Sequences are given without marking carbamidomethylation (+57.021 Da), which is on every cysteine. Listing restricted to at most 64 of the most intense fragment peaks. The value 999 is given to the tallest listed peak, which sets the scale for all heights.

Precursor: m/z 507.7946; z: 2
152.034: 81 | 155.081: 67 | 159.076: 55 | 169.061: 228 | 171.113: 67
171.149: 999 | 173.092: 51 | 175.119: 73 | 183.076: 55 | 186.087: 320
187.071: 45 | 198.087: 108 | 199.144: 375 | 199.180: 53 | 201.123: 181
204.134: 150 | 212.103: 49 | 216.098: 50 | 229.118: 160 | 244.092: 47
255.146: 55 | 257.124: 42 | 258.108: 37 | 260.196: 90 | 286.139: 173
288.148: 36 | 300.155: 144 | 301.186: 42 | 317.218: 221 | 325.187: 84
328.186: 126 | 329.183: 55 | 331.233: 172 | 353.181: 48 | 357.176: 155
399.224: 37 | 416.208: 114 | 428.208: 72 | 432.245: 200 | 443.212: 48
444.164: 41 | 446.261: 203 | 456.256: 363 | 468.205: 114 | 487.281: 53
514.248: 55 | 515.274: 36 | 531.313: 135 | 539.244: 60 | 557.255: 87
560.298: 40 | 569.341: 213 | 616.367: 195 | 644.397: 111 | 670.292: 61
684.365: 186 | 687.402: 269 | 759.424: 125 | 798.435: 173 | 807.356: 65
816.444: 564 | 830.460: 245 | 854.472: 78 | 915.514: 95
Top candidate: VVEAGIDALK
Match confidence: almost certain
Molecular formula: C45H79N11O15
Bond coverage: 7 of 9
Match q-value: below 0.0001
From protein: Glutamate synthase [NADPH] large chain (gltB, Q5LLZ6)
Measured neutral mass: 1013.575 Da
Fragment assignments: 260.196 (y2), 331.233 (y3), 446.261 (y4), 616.367 (y6), 687.402 (y7), 816.444 (y8), 915.514 (y9), 199.144 (b2), 328.186 (b3), 399.224 (b4), 798.435 (y8-H2O), 171.149 (a2), 258.108 (internal EAG), 286.139 (internal GID), 300.155 (internal VEA), 357.176 (internal VEAG)
Likely also present: GQADLVDLGK, charge 2, m/z 508.27; its peaks: 186.087 (b2), 204.134 (y2), 257.124 (b3), 317.218 (y3), 432.245 (y4), 531.313 (y5), 644.397 (y6), 759.424 (y7), 830.460 (y8)

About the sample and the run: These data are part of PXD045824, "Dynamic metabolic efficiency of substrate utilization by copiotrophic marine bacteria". Species in the dataset: Alteromonas macleodii and Ruegeria pomeroyi DSS-3. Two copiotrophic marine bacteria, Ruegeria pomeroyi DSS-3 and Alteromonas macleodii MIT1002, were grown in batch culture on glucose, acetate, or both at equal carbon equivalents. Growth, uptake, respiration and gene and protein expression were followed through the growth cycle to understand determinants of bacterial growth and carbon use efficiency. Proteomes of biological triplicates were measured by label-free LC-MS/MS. Conditions of this sample: strain: DSS-3; material: cells; medium: acetate. Proteins were digested with trypsin. Measured on Orbitrap Fusion.